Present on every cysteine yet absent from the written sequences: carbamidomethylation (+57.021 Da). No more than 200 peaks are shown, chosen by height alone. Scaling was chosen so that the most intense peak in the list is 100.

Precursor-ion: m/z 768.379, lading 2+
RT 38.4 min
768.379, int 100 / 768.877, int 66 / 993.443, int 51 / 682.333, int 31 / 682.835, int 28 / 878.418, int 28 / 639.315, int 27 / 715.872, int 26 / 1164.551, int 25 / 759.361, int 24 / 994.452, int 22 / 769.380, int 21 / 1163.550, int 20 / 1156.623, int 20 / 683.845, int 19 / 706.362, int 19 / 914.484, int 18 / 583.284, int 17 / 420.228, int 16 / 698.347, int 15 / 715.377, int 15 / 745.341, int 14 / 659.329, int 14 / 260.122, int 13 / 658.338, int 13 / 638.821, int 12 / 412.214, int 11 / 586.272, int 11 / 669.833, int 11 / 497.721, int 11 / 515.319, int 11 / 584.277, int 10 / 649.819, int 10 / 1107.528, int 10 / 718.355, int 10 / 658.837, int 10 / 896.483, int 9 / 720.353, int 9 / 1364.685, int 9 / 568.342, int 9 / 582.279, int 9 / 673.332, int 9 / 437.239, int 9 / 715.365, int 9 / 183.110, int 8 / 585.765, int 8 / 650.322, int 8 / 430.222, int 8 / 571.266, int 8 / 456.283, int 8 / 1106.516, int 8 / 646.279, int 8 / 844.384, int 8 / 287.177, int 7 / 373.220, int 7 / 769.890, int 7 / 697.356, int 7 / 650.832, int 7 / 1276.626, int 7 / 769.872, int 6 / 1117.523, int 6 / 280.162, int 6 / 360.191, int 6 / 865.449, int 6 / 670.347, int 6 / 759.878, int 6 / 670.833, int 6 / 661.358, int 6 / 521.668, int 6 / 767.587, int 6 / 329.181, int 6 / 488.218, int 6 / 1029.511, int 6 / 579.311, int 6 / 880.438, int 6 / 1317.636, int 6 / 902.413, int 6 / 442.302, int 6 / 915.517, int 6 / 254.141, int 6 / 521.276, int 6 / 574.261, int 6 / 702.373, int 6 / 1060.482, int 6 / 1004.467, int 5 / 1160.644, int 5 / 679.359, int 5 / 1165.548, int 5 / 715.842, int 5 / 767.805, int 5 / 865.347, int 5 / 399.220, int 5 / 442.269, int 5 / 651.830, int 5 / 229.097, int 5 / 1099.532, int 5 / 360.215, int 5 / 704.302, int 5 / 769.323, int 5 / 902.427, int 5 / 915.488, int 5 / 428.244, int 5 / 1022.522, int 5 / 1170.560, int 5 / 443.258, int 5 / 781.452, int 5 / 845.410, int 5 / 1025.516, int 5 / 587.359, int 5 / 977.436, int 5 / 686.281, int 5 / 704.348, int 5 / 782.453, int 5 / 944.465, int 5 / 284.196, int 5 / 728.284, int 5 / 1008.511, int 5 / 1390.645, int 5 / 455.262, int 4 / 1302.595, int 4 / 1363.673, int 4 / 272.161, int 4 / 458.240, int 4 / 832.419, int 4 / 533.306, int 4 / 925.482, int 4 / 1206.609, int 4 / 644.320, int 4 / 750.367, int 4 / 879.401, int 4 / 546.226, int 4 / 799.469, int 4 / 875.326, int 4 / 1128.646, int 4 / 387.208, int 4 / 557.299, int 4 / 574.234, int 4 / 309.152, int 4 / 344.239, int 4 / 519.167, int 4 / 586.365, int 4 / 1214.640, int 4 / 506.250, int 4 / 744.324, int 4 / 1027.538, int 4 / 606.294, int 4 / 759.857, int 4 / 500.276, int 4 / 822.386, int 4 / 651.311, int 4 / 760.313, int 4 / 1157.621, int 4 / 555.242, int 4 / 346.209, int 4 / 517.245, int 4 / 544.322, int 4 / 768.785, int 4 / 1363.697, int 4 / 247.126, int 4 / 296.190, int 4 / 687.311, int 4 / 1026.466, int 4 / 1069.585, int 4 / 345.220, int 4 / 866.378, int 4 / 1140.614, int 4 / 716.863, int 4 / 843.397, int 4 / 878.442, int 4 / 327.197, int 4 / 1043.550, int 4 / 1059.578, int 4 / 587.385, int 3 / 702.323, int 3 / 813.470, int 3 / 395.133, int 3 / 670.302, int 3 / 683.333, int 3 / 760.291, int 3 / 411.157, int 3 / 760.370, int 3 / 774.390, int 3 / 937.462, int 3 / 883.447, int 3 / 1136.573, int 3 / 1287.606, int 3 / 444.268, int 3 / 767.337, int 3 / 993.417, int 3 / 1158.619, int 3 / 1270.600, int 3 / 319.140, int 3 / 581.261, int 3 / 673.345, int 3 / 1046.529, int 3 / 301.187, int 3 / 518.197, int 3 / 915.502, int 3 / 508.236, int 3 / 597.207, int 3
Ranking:
  TASLGIDGTHYWSK (confidence 99%)
Modified residues: none; Elemental formula: C69H102N18O22; Calculated mass: 1534.7416 Da; Protein: Dihydropyrimidinase-related protein 3 (DPYSL3, Q14195); Residues: 280-293; Precursor neutral mass: 1534.743 Da; Termini: one end was not made by the enzyme; Order not fixed by the main ion series: T1-A2, S13-K14
Assigned peaks:
  260.122 b3
  272.161 ASL internal
  284.196 LGI internal
  329.181 ASLG internal
  412.214 b5-H2O
  420.228 y3
  430.222 b5
  488.218 y8-H2O(2+)
  582.279 y10(2+)
  583.284 y4
  638.821 y11(2+)
  658.338 b7
  673.332 y12-H2O(2+)
  682.333 y12(2+)
  682.835 y12(2+) iso1
  683.333 y12(2+) iso2
  697.356 b8-H2O
  702.323 y5-H2O
  715.365 b8
  720.353 y5
  759.361 parent-H2O(2+)
  759.857 parent-H2O(2+) iso1
  759.878 parent-NH3(2+)
  768.379 parent(2+)
  768.877 parent(2+) iso1
  769.380 parent(2+) iso2
  878.418 y7
  993.443 y8
  994.452 y8 iso1
  1106.516 y9
  1107.528 y9 iso1
  1163.550 y10
  1164.551 y10 iso1
  1165.548 y10 iso2
  1276.626 y11
  1302.595 b12
  1363.673 y12

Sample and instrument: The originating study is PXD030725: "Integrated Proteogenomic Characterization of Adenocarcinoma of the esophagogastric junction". organism=Homo sapiens. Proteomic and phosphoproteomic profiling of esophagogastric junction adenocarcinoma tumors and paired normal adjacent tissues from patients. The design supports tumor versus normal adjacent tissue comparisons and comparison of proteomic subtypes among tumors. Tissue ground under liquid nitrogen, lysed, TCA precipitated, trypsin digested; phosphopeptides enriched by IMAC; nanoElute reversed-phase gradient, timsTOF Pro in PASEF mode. Experimental condition: material: esophagogastric junction tissue. Enzymatic digestion was performed using trypsin.